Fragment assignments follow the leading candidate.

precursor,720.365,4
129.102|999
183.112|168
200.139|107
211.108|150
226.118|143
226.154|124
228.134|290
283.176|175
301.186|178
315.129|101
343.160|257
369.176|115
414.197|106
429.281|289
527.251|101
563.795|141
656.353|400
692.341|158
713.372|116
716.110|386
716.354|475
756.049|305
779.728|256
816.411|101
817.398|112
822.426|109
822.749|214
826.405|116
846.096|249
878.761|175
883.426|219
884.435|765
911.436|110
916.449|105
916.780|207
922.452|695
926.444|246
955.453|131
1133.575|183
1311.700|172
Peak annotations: nothing assigned
Call: unknown

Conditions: Digestion: trypsin. Fragmentation by HCD.